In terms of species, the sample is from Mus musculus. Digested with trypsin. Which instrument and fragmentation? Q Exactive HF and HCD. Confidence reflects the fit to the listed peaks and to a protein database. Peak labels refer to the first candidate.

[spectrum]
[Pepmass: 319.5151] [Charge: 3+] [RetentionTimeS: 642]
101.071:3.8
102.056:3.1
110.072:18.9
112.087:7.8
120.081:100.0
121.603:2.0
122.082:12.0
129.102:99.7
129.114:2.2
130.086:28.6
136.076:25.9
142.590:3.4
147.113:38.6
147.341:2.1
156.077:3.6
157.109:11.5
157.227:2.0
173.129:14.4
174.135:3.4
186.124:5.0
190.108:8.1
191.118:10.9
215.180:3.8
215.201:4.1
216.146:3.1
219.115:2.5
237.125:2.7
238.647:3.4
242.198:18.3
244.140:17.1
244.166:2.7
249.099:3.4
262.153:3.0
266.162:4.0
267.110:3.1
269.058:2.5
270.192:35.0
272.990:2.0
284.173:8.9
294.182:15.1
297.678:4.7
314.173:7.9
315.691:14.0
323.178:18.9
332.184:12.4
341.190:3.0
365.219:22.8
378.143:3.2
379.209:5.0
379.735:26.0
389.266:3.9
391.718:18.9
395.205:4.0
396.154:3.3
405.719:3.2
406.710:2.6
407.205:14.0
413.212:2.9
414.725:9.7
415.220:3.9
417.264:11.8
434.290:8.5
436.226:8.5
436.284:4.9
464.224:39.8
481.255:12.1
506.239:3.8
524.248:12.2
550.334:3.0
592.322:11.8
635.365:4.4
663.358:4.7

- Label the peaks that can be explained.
  147.113 [y1 +K] | 294.182 [y2 +F] | 365.219 [y3 +A] | 550.334 [y5 +GK] | 244.140 [b2 +RS] | 407.205 [b3 +Y] | 464.224 [b4 +G] | 592.322 [b5 +K] | 663.358 [b6 +A] | 332.184 [b6 2+] | 405.719 [b7 2+ +F] | 129.102 [y1-H2O] | 130.086 [y1-NH3] | 238.647 [y4-NH3 2+] | 391.718 [y7-H2O 2+] | 323.178 [b6-H2O 2+] | 129.114 [a1] | 216.146 [a2] | 379.209 [a3] | 635.365 [a6] | 186.124 [internal GK] | 191.118 [internal AF-CO] | 219.115 [internal AF] | 112.087 [Imm-R-NH3] | 120.081 [Imm-F] | 136.076 [Imm-Y]

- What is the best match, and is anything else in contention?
  RSYGKAFK
ID confidence: very high, 99%

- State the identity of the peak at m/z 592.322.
  The signal at m/z 592.322 corresponds to b5, namely the first 5 residues (RSYGK), charge 1+.

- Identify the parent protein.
  2',3'-cyclic-nucleotide 3'-phosphodiesterase (Cnp, P16330), residues 275 to 282.